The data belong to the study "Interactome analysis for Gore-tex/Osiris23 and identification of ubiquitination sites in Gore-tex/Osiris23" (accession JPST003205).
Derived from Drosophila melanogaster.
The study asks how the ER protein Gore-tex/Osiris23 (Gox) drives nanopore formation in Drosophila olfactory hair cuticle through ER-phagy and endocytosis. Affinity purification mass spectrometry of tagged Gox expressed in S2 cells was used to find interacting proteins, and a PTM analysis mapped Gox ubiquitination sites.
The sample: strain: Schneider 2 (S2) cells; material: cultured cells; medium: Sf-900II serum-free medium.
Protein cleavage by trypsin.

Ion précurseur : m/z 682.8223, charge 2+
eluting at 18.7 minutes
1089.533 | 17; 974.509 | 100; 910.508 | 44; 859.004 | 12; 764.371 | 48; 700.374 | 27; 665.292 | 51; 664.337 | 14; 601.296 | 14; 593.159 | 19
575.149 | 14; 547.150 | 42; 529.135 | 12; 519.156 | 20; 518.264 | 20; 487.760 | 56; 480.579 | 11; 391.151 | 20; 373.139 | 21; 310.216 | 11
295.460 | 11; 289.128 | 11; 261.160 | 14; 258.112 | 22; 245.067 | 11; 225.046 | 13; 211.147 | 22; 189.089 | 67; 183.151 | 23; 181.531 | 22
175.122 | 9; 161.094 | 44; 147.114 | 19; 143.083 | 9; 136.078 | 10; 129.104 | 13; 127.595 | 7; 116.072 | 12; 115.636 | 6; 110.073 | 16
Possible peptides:
- TSSDPIVM[Oxidation]EQNK (0.99)
Formula: C55H93N15O23S | Error: +0.8 ppm | Explained intensity: 65% | Bond coverage: 7 of 11 | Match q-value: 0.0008 | Protein: Exportin-1 (emb, Q9TVM2) | Position in protein: 110-121 | Neutral mass: 1363.630 Da
Ion assignments: 974.509 = y8, 189.089 = b2, 487.760 = y8^2, 764.371 = y6, 161.094 = a2, 910.508 = y8-CH4SO, 700.374 = y6-CH4SO, 183.151 = PI-CO internal, 211.147 = PI internal, 258.112 = b3-H2O, 373.139 = b4-H2O, 518.264 = y4, 391.151 = b4, 147.114 = y1, 1089.533 = y9, 601.296 = b6, 261.160 = y2, 129.104 = y1-H2O, 310.216 = PIV internal